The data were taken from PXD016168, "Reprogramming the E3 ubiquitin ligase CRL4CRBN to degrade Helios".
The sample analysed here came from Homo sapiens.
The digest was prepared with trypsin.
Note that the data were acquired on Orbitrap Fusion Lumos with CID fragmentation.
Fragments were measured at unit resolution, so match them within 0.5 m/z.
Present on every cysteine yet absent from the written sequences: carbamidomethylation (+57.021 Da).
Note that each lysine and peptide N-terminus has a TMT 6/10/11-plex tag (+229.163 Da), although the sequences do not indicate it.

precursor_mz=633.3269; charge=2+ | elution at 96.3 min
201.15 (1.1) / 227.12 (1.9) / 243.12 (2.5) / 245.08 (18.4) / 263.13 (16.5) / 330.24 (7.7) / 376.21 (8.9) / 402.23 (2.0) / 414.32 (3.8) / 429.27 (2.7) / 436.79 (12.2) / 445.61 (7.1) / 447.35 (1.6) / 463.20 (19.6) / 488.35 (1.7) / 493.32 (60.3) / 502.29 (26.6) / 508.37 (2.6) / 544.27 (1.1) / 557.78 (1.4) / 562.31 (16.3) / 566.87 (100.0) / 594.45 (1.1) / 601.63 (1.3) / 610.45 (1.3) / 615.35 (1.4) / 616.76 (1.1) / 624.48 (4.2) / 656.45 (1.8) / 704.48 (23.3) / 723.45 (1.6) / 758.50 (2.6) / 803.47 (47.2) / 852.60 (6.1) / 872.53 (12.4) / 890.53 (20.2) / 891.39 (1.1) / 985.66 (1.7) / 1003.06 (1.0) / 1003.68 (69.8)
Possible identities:
1) DYPVVSIED | 0.99
PTMs: only the fixed ones | Molecular formula: C54[13C]4H89N10[15N]O20 | Theoretical neutral mass: 1264.6390 Da | Share of listed intensity explained: 51% | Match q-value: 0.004 | Residues whose order the peaks leave open: D1-Y2, P3-V4, E8-D9
What each peak is:
245.08	y2-H2O
263.13	y2
376.21	y3
463.20	y4
508.37	b2
562.31	y5
624.48	prec-H2O²⁺
704.48	b4
758.50	y7
803.47	b5
872.53	b6-H2O
890.53	b6
891.39	b6 iso1
1003.68	b7